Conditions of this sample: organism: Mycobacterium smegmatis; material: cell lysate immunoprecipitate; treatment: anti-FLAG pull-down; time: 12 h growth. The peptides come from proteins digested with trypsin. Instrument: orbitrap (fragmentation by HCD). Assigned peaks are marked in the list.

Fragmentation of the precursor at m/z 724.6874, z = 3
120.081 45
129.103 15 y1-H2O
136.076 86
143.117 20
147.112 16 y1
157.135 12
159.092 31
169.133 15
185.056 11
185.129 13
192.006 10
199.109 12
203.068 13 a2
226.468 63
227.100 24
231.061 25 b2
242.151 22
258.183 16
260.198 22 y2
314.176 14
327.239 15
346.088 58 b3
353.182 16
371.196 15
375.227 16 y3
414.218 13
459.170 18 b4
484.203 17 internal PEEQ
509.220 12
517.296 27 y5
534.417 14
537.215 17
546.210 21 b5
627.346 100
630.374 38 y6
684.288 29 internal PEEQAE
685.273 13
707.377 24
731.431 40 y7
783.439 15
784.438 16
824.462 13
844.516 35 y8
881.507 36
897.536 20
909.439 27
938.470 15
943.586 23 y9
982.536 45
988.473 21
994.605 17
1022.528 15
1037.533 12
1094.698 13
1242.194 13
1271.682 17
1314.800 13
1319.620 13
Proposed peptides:
1) DDDLSPEEQAEVLTLAADLK: very strong, 99%
Mods: none | Molecular formula: C92H150N22O38 | Monoisotopic mass: 2171.0481 Da | Share of listed intensity explained: 30% | Bond coverage: 12 of 19 | Stretches of unproven order: P6-E11